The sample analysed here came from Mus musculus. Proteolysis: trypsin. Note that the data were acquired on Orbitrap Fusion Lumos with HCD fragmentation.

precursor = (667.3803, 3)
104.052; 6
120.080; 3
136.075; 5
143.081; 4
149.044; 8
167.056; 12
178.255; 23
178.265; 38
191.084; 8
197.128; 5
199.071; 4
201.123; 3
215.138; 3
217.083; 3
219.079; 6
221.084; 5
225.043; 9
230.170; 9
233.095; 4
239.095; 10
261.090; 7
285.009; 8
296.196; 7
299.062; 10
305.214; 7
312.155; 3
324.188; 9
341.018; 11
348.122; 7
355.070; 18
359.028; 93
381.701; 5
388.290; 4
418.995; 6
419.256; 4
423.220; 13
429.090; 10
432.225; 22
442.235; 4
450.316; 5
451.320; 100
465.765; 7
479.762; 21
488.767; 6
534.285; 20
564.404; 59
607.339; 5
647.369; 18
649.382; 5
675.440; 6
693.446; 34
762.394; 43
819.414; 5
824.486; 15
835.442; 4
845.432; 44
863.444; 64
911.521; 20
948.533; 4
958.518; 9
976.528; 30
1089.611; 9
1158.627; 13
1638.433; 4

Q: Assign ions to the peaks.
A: 451.320 [y_1], 863.444 [b_5], 564.404 [y_2], 845.432 [b_5-H2O], 762.394 [b_4], 693.446 [y_3], 976.528 [b_6], 534.285 [b_2], 911.521 [y_5], 647.369 [b_3], 824.486 [y_4], 1158.627 [b_8-H2O], 958.518 [b_6-H2O], 1089.611 [b_7], 191.084 [internal SM-CO], 305.214 [tag ion], 348.122 [internal SME], 261.090 [internal ME], 104.052 [imm(M)], 219.079 [internal SM], 675.440 [y_3-H2O], 197.128 [internal TL-H2O], 233.095 [internal ME-CO], 948.533 [a_6], 419.256 [b_1], 199.071 [internal DT-H2O], 217.083 [internal DT], 215.138 [internal TL], 201.123 [internal LS]

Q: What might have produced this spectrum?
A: [TMTpro]-NDLDTLLSMEIK[TMTpro] - 0.99

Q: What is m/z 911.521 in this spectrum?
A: m/z 911.521 is due to y_5, that is, the last 5 residues (SMEIK), charge 1+.